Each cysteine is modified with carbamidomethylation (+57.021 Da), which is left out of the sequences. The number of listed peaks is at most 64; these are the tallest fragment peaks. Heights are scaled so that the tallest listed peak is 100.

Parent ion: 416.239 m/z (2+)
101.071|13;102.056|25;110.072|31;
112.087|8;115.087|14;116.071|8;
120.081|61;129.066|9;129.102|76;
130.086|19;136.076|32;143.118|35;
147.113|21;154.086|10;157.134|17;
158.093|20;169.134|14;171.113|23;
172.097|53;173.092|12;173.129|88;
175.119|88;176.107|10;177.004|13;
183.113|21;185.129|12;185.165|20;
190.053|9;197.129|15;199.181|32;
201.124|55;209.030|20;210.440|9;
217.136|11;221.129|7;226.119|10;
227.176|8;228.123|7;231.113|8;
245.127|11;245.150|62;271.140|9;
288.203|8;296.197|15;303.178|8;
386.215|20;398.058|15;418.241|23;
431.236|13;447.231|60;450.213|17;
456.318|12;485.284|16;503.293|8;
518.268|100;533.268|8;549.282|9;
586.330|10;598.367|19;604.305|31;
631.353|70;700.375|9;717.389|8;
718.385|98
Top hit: ISLAGQSR
Est. probability: 99%
Mods: none
Formula: C34H62N12O12
Matched intensity: 41%
Backbone bonds with an ion: 5 of 7
Observed mass: 830.463 Da
Labelled peaks: 101.07 = immonium Q; 112.09 = immonium R-NH3; 158.09 = y1-NH3; 173.13 = a2; 175.12 = y1; 183.11 = b2-H2O; 201.12 = b2; 245.13 = y2-NH3; 296.20 = b3-H2O; 447.23 = y4; 518.27 = y5; 631.35 = y6; 700.38 = y7-H2O; 718.39 = y7

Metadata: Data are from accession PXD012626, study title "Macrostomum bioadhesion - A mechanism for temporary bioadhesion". The sample was obtained from Macrostomum lignano. Sample details: strain: DV1. The peptides come from proteins digested with trypsin. Acquisition details: instrument Q Exactive, fragmentation HCD.